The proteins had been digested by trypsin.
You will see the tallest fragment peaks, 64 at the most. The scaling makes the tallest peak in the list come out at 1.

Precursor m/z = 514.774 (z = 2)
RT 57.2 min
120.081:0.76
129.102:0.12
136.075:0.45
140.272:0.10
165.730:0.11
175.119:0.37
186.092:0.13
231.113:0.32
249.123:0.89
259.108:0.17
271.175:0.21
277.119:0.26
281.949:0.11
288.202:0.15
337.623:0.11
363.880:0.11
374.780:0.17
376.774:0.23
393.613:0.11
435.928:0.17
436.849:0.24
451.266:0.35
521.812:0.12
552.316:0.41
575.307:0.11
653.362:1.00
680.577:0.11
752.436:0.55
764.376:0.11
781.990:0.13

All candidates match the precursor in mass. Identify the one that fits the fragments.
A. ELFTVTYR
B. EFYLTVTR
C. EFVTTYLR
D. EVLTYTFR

EFVTTYLR, labeled C. Matched b and y fragment ions: 1 for A, 3 for B, 7 for C and 1 for D.

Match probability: 0.99
Peaks accounted for:
120.08  immonium F
136.08  immonium Y
175.12  y1
249.12  a2
259.11  b2-H2O
271.18  y2-NH3
277.12  b2
288.20  y2
451.27  y3
552.32  y4
653.36  y5
752.44  y6